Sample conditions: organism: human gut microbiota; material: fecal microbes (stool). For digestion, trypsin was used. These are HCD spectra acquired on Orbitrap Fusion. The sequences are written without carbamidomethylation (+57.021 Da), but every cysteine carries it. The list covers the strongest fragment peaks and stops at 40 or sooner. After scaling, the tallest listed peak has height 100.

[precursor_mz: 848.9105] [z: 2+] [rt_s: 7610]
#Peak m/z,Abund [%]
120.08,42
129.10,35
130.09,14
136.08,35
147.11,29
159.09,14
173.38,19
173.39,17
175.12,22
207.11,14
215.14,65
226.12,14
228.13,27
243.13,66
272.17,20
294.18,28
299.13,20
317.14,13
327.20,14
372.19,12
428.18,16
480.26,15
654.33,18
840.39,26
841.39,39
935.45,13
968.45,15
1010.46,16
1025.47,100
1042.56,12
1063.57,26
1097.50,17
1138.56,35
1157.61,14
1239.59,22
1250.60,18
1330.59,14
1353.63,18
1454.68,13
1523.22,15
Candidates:
* LETGGTIGQADSSWFK [99%]
Modifications: none; Molecular formula: C75H113N19O26; Theoretical neutral mass: 1695.8104 Da; Mass error: -2.3 ppm; Matched intensity: 58%; Cleavages seen: 11 of 15; Observed mass: 1695.806 Da; Order taken from the database: L1-E2, A10-D11
What each peak is:
immonium F	120.08
y1-H2O+	129.10
y1-NH3+	130.09
y1+	147.11
immonium W	159.09
a2+	215.14
b2+	243.13
y2+	294.18
int. TGGT	317.14
y3+	480.26
y5+	654.33
y7+	840.39
y8+	968.45
y9+	1025.47
y10+	1138.56
y11+	1239.59
y13+	1353.63
y14+	1454.68